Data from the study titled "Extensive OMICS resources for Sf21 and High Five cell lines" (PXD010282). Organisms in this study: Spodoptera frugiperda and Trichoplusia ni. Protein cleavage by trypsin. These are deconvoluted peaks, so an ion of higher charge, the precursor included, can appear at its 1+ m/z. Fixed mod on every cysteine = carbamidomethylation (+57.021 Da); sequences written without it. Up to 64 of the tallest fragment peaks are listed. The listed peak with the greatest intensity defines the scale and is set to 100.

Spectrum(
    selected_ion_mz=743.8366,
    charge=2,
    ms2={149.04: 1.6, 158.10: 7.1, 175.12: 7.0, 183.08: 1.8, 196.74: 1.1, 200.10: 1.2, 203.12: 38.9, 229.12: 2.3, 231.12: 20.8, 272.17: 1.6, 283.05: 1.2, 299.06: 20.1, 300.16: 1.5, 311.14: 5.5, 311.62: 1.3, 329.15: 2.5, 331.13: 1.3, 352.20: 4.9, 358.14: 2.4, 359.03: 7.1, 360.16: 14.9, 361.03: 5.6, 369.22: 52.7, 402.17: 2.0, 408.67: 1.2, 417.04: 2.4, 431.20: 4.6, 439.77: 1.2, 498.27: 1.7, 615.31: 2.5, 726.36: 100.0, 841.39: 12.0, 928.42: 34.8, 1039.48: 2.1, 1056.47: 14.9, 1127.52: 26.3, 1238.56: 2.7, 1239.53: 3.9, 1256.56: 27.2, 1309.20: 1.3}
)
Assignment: MVEAQSDPMEPPR
Probability correct: 0.99
PTMs: none; Chemical formula: C61H99N17O22S2; Calculated monoisotopic mass: 1485.6592 Da; Intensity explained: 86%; Cleavages seen: 10 of 12; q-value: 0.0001; Order taken from the database: M1-V2, P8-M9
Ion assignments: y1 at 175.12, int(AQ) at 200.10, a2 at 203.12, int(VE) at 229.12, b2 at 231.12, y2 at 272.17, int(VEA) at 300.16, int(EAQ-H2O) at 311.14, int(EAQ) at 329.15, int(QSD) at 331.13, y3-NH3 at 352.20, int(PME) at 358.14, b3 at 360.16, y3 at 369.22, b4 at 431.20, y4 at 498.27, y6 at 726.36, y7 at 841.39, y8 at 928.42, y9 at 1056.47, y10 at 1127.52, y11-NH3 at 1239.53, y11 at 1256.56